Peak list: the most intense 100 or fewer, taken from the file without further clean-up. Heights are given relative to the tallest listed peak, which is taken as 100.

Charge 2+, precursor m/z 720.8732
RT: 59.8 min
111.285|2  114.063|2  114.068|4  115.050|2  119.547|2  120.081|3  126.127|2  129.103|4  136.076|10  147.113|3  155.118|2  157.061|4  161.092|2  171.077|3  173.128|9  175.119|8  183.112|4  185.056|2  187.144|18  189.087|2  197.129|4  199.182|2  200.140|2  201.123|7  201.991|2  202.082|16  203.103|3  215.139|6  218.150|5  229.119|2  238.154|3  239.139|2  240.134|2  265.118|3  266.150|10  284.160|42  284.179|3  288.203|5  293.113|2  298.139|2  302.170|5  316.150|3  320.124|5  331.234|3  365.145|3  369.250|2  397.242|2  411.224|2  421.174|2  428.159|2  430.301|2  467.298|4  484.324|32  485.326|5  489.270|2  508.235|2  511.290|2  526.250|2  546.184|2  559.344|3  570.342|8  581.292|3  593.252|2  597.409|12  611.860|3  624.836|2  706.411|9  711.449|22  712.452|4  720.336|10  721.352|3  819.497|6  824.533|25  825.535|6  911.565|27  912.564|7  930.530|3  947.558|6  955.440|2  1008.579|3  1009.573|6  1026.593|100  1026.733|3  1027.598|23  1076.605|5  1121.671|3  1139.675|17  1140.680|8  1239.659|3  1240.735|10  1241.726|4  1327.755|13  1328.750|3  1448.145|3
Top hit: SNYEQLFEVLAK
Match probability: 0.99
Mods: none
Formula: C66H101N15O21
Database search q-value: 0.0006
Residues the ladder does not order: S1-N2
Peak assignments:
ion	m/z
y1	147.113
y2	218.150
y3	331.234
y4	430.301
y5	559.344
y6	706.411
y7	819.497
y8	947.558
y9	1076.605
y10	1239.659
b2	202.082
b3	365.145
y1-H2O	129.103
y2-H2O	200.140
y2-NH3	201.123
y8-NH3	930.530
b2-NH3	185.056
Imm-F	120.081
Imm-Y	136.076

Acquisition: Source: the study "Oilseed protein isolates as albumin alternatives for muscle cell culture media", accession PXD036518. Experimental condition: organism: Brassica napus; material: rapeseed protein isolate; extract: alkaline extraction, acid precipitation, soluble at pH 7.2, ultrafiltration 3 kDa. Protease used: trypsin. Precursors were fragmented using HCD; instrument: Orbitrap Exploris 480.